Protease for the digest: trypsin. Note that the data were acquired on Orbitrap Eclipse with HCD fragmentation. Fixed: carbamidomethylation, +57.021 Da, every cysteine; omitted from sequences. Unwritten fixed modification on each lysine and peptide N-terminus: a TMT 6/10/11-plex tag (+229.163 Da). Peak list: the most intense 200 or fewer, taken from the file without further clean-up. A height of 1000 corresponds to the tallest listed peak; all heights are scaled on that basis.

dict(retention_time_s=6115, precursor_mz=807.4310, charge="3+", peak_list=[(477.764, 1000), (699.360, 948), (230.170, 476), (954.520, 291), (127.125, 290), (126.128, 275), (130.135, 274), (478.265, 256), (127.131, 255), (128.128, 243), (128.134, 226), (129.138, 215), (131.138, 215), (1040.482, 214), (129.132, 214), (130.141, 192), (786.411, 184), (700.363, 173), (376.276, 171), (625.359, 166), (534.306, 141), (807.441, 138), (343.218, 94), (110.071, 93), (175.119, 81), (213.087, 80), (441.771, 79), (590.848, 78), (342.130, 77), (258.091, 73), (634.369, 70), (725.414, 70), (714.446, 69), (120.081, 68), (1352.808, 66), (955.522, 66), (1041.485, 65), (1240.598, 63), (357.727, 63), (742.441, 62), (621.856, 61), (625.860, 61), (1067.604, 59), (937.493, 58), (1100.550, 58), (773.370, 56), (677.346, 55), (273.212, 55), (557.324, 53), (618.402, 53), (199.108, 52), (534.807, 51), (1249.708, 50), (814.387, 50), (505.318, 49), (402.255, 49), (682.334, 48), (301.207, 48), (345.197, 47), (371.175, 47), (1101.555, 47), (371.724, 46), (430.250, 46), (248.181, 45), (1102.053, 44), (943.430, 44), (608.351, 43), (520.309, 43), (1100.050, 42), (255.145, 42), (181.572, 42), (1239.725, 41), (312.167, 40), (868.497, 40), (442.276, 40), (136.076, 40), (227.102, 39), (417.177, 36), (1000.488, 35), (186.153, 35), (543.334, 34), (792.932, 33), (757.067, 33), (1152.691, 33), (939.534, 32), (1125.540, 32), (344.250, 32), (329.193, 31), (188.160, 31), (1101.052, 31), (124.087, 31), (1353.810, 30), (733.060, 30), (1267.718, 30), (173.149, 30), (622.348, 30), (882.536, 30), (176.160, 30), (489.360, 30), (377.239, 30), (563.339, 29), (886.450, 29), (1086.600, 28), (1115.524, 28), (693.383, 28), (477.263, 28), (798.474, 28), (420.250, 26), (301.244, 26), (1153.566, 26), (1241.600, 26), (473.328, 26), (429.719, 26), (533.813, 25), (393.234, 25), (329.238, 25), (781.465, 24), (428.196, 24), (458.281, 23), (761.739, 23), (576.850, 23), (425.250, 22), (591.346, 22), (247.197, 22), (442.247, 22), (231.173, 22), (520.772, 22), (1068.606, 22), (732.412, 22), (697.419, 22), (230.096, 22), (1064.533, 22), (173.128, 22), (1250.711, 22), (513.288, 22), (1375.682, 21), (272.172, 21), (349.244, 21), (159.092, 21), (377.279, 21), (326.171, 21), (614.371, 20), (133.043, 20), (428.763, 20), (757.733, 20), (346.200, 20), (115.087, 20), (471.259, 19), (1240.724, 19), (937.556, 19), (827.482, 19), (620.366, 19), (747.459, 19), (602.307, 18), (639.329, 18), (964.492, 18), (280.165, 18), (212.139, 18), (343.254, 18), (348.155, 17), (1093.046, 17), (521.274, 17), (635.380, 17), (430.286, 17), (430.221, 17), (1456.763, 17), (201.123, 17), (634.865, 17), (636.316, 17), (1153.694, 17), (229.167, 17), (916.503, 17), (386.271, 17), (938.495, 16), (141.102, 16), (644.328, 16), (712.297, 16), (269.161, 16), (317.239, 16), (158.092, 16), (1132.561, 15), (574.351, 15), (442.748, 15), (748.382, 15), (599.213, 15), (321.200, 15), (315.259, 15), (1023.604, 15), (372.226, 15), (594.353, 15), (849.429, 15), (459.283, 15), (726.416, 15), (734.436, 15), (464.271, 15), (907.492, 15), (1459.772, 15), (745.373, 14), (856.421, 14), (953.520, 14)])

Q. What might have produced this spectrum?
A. RTSPAPDILSLPEDPCLGPR
Confidence: firm, 99%

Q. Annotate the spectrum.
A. y1 at 175.119; y2 at 272.172; y3 at 329.193; y5 at 602.307; y6 at 699.360; y7 at 814.387; y8 at 943.430; y9 at 1040.482; y10 at 1153.566; y11 at 1240.598; y12 2+ at 677.346; b1 at 386.271; b3 at 574.351; b5 at 742.441; b5 2+ at 371.724; b6 2+ at 420.250; b7 at 954.520; b7 2+ at 477.764; b8 at 1067.604; b8 2+ at 534.306; b9 2+ at 590.848; b10 at 1267.718; b10 2+ at 634.369; y1-NH3 at 158.092; y2-NH3 at 255.145; y3-NH3 at 312.167; y4-NH3 at 425.250; y6-NH3 at 682.334; b3-NH3 at 557.324; b5-NH3 at 725.414; b7-NH3 at 937.493; b10-H2O at 1249.708; b10-H2O 2+ at 625.359; a5 at 714.446; a10 at 1239.725; int(LS-CO) at 173.128; int(PE-CO) at 199.108; int(LS) at 201.123; int(PD) at 213.087; int(PE) at 227.102; int(PC-CO) at 230.096; int(PC) at 258.091; int(PDI) at 326.171; int(PED) at 342.130; int(PCL) at 371.175; int(PCLG) at 428.196; int(PEDPC) at 599.213; int(PEDPCL) at 712.297; Imm-C(cam) at 133.043; cleaved tag at 230.170; reporter ion at 126.128; reporter ion at 127.125; reporter ion at 127.131; reporter ion at 128.128; reporter ion at 128.134; reporter ion at 129.132; reporter ion at 129.138; reporter ion at 130.135; reporter ion at 130.141; reporter ion at 131.138; cleaved tag M+1 at 231.173; b5 2+ M+1 at 372.226; b7 2+ M+1 at 478.265; b8 2+ M+1 at 534.807; b9 2+ M+1 at 591.346; b10-H2O 2+ M+1 at 625.860; b10 2+ M+1 at 634.865; y6 M+1 at 700.363; b5-NH3 M+1 at 726.416; b7-NH3 M+1 at 938.495; b7 M+1 at 955.522; y9 M+1 at 1041.485; b8 M+1 at 1068.606; a10 M+1 at 1240.724; y11 M+1 at 1241.600; b10-H2O M+1 at 1250.711
Probable co-eluting peptide: AEM[Oxidation]MELNDRFASYIEK/3 at m/z 807.74, with y1 at 376.276; b2 at 430.250; y2 at 505.318; y3 at 618.402; y4 at 781.465; y5 at 868.497; y6 at 939.534; y7 at 1086.600